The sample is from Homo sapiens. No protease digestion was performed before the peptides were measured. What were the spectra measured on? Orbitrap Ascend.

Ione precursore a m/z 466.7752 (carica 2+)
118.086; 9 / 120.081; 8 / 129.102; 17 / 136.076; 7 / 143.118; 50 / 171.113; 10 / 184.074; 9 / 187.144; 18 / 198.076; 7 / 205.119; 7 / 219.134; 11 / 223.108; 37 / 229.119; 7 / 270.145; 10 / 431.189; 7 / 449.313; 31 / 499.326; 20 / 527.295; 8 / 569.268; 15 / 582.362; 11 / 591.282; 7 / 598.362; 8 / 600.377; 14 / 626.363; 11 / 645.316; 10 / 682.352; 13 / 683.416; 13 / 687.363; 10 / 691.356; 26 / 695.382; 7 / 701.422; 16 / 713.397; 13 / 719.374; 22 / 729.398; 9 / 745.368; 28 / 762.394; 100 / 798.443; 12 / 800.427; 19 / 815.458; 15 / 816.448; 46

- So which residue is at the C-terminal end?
  Valine (V)

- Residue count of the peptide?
  9 amino acid residues.

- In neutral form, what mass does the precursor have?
  M = (m/z − 1.00728) × 2 = 931.536 Da.

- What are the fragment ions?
  118.086 (y1), 499.326 (b5), 582.362 (b6-H2O), 600.377 (b6), 683.416 (b7-H2O), 691.356 (y7), 701.422 (b7), 798.443 (b8-NH3), 815.458 (b8)

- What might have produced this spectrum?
  KLSGLTTNV (prob. 99%)